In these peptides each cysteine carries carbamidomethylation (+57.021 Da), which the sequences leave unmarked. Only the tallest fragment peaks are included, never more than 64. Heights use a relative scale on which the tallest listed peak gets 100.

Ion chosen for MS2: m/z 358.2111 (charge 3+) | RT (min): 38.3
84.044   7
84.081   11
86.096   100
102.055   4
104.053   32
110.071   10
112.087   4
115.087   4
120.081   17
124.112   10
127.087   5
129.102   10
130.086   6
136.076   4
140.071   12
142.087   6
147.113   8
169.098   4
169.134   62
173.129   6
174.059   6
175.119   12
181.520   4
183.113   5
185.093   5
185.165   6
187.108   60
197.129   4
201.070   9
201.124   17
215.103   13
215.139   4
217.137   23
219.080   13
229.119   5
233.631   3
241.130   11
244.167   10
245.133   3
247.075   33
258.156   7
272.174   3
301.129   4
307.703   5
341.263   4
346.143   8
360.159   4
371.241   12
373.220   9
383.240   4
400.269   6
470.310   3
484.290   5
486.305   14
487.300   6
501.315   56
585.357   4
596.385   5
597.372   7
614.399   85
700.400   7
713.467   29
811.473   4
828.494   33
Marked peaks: 147.11 y1 +K, 244.17 y2 +P, 400.27 y3 +R, 501.32 y4 +T, 614.40 y5 +L, 307.70 y5++, 713.47 y6 +V, 828.49 y7 +D, 245.13 b2 +LM, 360.16 b3 +D, 129.10 y1-H2O, 130.09 y1-NH3, 383.24 y3-NH3, 484.29 y4-NH3, 596.39 y5-H2O, 597.37 y5-NH3, 811.47 y7-NH3, 217.14 a2, 187.11 DV-CO internal, 197.13 LT-H2O internal, 215.10 DV internal, 215.14 LT internal, 219.08 MD-CO internal, 247.08 MD internal, 258.16 TR internal, 346.14 MDV internal, 371.24 LTR internal, 470.31 VLTR internal, 84.08 imm K-NH3, 86.10 imm L/I, 104.05 imm M, 112.09 imm R-NH3
Putative IDs:
#1 LMDVLTRPK | 0.99
Modifications: none
Theoretical neutral mass: 1071.6111 Da
Mass error: +0.4 ppm
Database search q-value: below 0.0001
Protein match: Rhoptry neck protein RON8 (RON8, S8F1T4)
Stretches of unproven order: L1-M2

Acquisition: Material from Toxoplasma gondii ME49 was analysed. Experimental condition: strain: ME49; extract: in-gel tryptic digest. The digestion used trypsin. Instrument used: Orbitrap Eclipse.